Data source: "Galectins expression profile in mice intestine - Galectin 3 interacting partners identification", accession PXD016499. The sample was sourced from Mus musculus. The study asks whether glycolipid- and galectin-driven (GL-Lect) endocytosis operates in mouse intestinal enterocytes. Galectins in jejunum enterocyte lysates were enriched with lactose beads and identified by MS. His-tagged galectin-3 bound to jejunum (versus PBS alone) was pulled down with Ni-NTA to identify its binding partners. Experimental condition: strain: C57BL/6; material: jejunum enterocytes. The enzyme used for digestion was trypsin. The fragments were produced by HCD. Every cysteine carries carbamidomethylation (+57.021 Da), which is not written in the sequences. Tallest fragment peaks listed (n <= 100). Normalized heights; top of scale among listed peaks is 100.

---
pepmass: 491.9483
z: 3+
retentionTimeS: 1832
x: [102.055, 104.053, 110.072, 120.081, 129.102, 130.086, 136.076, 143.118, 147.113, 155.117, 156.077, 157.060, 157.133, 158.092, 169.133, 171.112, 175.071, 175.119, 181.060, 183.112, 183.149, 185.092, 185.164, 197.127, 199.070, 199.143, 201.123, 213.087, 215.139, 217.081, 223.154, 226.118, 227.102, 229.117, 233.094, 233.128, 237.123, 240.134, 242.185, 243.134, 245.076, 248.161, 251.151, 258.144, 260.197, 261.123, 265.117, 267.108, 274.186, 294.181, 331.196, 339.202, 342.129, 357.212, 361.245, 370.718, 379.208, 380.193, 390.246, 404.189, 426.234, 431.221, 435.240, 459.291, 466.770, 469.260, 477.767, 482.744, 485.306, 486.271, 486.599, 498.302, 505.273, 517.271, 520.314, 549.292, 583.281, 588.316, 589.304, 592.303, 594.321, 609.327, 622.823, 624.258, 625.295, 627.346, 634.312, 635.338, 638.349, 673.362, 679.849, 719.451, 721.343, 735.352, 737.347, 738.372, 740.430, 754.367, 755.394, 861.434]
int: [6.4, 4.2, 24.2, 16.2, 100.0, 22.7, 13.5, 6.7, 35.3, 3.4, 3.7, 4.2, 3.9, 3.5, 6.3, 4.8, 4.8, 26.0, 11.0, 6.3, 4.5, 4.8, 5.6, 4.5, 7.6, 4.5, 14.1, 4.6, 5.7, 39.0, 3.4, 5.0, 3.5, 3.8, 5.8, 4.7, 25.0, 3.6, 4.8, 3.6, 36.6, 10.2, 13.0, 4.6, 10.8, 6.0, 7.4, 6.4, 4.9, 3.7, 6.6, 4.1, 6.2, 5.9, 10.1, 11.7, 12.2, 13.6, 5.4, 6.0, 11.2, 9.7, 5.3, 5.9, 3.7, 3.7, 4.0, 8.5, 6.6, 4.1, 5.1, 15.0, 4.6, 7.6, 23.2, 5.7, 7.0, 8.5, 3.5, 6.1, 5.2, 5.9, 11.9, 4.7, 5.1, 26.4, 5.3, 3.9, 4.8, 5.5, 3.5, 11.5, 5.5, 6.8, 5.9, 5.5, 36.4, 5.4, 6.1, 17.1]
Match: KAVSVKPEDPYLK (high)
Chemical formula: C68H112N16O20
Calculated monoisotopic mass: 1472.8239 Da
Explained intensity: 29%
Bonds covered: 8 of 12
Explained peaks:
imm E	102.055
y1-H2O	129.102
y1-NH3	130.086
imm Y	136.076
y1	147.113
b2-NH3	183.112
y2-H2O	242.185
y2	260.197
y7^2	431.221
b9-NH3^2	469.260
b9^2	477.767
b5	485.306
precursor-NH3^3	486.271
y4	520.314
y10^2	588.316
y5	635.338
y12^2	673.362
y7	861.434